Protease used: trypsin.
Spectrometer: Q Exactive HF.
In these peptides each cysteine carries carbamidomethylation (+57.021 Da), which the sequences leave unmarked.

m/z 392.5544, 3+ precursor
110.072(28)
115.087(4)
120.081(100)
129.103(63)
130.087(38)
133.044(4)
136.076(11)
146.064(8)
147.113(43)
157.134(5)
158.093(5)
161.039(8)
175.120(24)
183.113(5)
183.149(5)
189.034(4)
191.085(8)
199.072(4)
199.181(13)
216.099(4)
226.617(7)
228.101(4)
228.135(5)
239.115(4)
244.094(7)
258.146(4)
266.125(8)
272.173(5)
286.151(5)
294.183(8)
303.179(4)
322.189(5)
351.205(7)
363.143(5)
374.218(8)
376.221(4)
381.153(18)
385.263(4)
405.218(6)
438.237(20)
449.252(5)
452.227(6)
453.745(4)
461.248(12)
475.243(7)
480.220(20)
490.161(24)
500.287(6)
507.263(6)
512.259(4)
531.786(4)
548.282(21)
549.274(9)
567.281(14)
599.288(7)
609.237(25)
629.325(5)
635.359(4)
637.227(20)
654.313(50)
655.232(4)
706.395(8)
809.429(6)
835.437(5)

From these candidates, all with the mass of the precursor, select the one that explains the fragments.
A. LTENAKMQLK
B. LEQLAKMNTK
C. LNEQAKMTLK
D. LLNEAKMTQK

D
Count of matched b and y ions: 2 for A, 2 for B, 3 for C and 8 for D.

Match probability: 99%
What each peak is:
m/z 147.113: y1 +K
m/z 376.221: y3 +TQ
m/z 507.263: y4 +M
m/z 635.359: y5 +K
m/z 706.395: y6 +A
m/z 835.437: y7 +E
m/z 475.243: y8++ +N
m/z 531.786: y9++ +L
m/z 129.103: y1-H2O
m/z 130.087: y1-NH3
m/z 258.146: y2-NH3
m/z 199.181: a2